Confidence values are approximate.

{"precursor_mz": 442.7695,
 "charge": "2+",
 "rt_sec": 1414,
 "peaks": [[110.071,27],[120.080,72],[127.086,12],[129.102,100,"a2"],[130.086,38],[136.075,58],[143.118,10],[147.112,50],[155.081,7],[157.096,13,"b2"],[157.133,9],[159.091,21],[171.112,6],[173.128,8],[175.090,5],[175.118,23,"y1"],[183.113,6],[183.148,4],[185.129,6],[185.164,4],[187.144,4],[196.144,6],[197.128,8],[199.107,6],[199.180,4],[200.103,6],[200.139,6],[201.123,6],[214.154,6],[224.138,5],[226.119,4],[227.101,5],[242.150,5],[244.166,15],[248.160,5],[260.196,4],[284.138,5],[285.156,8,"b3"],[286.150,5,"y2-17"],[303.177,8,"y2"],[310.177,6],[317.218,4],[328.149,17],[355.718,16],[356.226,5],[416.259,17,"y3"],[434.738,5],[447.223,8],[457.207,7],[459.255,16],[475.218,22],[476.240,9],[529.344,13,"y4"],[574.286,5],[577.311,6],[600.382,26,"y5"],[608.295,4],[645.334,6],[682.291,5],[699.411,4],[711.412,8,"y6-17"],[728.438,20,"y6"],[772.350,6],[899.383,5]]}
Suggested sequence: GVQAILQR
Conf.: confident, 99%
Also possible: n/a
Mods: none
Precursor mass error: +0.6 ppm
Share of listed intensity explained: 29%
Bonds covered: 6 of 7
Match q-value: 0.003
Neutral mass: 883.524 Da

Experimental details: Experimental condition: organism: human gut metagenome; material: feces (ex vivo cultured gut microbiota). The proteins underwent trypsin digestion. MS/MS on Orbitrap Exploris 480, fragmentation by HCD.